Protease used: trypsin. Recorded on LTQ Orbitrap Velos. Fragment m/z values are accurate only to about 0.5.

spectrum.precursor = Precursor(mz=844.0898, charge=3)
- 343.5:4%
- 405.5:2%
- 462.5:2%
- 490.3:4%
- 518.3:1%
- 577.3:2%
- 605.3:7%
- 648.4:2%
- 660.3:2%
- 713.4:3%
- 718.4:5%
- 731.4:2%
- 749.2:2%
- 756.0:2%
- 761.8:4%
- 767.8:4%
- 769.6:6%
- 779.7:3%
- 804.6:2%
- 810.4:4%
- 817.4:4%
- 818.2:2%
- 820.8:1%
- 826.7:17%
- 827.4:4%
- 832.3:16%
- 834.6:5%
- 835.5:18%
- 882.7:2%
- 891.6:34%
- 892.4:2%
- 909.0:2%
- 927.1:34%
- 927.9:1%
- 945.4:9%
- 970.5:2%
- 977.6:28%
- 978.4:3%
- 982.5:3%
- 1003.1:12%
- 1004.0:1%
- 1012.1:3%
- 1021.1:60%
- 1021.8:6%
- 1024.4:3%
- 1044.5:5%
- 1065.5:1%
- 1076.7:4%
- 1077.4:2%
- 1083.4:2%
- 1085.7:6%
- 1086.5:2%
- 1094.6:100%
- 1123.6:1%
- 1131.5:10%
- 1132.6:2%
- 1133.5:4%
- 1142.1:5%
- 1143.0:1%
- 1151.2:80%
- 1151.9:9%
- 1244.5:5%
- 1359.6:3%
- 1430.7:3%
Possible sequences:
  TQIFSTAEDNQTAVTIHALQGER	confident, 99%
PTMs: none
Formula: C107H172N32O39
Calculated mass: 2529.2459 Da
Precursor mass error: +0.6 ppm
Neutral mass: 2529.248 Da
Stretches of unproven order: T1-Q2, N10-V14, T15-I16, H17-R23
Annotated peaks: b4+ (490.3); b5+ (577.3); b7-H2O+ (731.4); y14++ (769.6); y7+ (810.4); y15++ (826.7); y16++ (891.6); y17++ (927.1); y18++ (977.6); y19++ (1021.1); y9+ (1024.4); b20-H2O++ (1076.7); y20++ (1094.6); y21-H2O++ (1142.1); y21++ (1151.2)